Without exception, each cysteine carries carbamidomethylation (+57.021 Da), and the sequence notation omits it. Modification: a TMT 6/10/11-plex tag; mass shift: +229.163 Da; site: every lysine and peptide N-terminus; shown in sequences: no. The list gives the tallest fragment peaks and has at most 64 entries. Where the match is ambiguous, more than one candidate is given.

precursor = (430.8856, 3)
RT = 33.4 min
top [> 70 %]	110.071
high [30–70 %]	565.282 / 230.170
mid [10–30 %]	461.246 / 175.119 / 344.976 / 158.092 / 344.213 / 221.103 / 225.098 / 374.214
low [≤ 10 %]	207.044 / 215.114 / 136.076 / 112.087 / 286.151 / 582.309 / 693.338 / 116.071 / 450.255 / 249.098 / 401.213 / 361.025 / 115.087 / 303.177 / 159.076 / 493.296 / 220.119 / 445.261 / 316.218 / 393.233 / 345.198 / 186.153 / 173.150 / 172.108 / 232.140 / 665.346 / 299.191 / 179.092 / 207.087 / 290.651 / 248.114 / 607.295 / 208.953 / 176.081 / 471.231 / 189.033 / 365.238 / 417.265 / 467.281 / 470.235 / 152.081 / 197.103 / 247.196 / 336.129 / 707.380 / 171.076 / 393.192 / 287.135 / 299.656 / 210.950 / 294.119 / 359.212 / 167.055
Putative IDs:
  YGDQHSAAGR, almost certain, 99%
Modifications: only the fixed ones
Chemical formula: C51[13C]4H84N17[15N]O18
Monoisotopic mass: 1289.6316 Da
Intensity explained: 66%
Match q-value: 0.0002
From protein: Protein furry homolog-like (FRYL, O94915)
Protein positions: 2309-2318
Residues the ladder does not order: none
Peak annotations: {"y1": 175.119, "y2": 232.140, "y3": 303.177, "y4": 374.214, "y5": 461.246, "y6 2+": 299.656, "b1": 393.233, "b2": 450.255, "b3": 565.282, "b4": 693.338, "y1-NH3": 158.092, "y2-NH3": 215.114, "y3-NH3": 286.151, "y6-H2O 2+": 290.651, "a1": 365.238, "a4": 665.346, "int SA": 159.076, "int HS-CO": 197.103, "int HS-H2O": 207.087, "int HS": 225.098, "int SAAG": 287.135, "H immonium": 110.071, "R-NH3 immonium": 112.087, "Y immonium": 136.076, "whole tag": 230.170}

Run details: The specimen is from Homo sapiens. Sample details: strain: KKU-055; material: biliary tract cancer cells; extract: whole proteome. The proteins had been digested by trypsin. Measurements were performed with Q Exactive as the instrument.